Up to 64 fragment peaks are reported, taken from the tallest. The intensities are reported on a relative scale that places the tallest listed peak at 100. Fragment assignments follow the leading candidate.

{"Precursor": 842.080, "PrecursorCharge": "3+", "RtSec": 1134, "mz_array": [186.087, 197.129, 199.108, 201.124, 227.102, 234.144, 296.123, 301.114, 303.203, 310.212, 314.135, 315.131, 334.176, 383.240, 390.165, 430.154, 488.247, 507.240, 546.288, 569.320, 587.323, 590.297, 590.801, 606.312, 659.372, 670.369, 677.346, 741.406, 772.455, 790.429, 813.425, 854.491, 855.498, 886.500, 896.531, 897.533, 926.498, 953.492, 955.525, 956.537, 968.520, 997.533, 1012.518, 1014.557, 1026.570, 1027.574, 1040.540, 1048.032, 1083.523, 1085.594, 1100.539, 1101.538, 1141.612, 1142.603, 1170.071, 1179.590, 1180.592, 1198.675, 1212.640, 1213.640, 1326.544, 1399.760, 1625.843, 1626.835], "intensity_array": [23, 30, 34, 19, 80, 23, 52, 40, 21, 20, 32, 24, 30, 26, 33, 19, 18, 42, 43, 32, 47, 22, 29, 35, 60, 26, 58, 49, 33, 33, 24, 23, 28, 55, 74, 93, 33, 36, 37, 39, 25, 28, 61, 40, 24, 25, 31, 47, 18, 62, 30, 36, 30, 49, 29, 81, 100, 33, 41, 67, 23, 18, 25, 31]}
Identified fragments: y10 (1085.594), y20++ (1012.518), y6 (659.372), y8 (886.500), y21++ (1048.032), y5 (546.288), b3 (301.114), y9 (1014.557), y7 (772.455), y11 (1198.675), y23++ (1170.071), y9-NH3 (997.533), b2 (186.087), b14 (1326.544), y3 (303.203), b4 (430.154)
Proposed peptides:
1. ANDEAGDGTTTATVLAQNIINEGVK plus a sodium ion in place of a proton (+21.982 Da), site not determined | 90%
Neutral mass: 2523.218 Da

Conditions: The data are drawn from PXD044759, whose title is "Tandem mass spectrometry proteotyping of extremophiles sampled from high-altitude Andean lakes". Cleaved with trypsin. The instrument in this experiment was Q Exactive HF.